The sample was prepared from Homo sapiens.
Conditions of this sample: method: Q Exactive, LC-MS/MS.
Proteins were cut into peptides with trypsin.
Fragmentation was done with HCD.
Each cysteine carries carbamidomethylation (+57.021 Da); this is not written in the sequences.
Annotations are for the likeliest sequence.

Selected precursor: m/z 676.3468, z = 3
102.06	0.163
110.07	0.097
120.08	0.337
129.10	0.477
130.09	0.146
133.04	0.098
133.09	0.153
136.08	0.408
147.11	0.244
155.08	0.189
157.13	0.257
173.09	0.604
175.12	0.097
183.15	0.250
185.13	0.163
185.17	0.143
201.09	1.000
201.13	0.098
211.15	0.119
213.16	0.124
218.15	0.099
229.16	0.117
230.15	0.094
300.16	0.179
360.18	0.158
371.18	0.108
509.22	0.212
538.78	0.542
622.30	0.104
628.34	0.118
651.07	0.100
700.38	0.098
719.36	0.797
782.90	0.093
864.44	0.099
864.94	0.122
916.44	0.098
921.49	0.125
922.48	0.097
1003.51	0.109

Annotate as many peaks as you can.
ion	m/z
y1	147.11
y2	218.15
y4	509.22
y5	622.30
y6	719.36
y6++	360.18
y9	1003.51
y14++	782.90
y15++	864.44
b2	201.09
b3	300.16
y1-H2O	129.10
y1-NH3	130.09
y2-NH3	201.13
a2	173.09
LP-CO internal	183.15
LP internal	211.15
TK internal	230.15
PIC internal	371.18
immonium E	102.06
immonium F	120.08
immonium C(cam)	133.04
immonium Y	136.08
y15++ 13C	864.94

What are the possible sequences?
AEVYTKQGFGNLPICMAK (99%)

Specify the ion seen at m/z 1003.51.
m/z 1003.51 is y9: the last 9 residues (GNLPICMAK), charge 1+.

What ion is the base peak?
Ion: b2. m/z: 201.09. Corresponds to the first 2 residues (AE), charge 1+.

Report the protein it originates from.
C-1-tetrahydrofolate synthase, cytoplasmic (MTHFD1, P11586), residues 849 to 866.

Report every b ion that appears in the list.
b2 and b3.